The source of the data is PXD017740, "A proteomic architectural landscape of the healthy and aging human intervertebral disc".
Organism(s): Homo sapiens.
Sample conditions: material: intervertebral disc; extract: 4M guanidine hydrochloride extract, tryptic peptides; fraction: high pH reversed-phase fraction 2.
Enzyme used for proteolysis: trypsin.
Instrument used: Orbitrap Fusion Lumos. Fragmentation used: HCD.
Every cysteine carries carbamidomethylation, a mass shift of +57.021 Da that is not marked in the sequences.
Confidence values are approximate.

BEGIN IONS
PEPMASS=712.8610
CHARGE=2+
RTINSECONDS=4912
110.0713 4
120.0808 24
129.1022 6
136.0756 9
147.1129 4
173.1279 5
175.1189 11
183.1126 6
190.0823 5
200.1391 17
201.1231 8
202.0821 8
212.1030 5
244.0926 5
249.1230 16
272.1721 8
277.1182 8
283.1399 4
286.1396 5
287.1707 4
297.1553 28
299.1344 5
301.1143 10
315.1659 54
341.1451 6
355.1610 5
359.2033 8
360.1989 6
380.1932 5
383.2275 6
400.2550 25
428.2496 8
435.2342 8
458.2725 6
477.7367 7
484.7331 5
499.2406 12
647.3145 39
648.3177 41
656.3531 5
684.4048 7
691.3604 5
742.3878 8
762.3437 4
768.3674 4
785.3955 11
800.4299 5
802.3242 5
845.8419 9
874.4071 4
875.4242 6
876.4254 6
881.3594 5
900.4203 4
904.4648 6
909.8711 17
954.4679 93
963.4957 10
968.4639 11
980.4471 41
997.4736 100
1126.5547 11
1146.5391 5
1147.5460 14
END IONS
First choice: ISNIPDEYFK[Carbamyl]R 90%
PTMs: carbamylation on K10
Monoisotopic mass: 1423.7096 Da
Precursor error: -1.5 ppm
Backbone bonds with an ion: 7 of 10
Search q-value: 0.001
From protein: Lumican (LUM, P51884)
Position in protein: 217-227
Precursor neutral mass: 1423.707 Da
Residues whose order the peaks leave open: I1-S2, Y8-K10
Peaks accounted for: 175.12 [y1], 656.35 [y4], 785.40 [y5], 900.42 [y6], 997.47 [y7], 499.24 [y7++], 201.12 [b2], 315.17 [b3], 428.25 [b4], 768.37 [y5-NH3], 980.45 [y7-NH3], 647.31 [y10-H2O++], 183.11 [b2-H2O], 297.16 [b3-H2O], 173.13 [a2], 287.17 [a3], 400.26 [a4], 202.08 [internal SN], 120.08 [immonium F], 136.08 [immonium Y]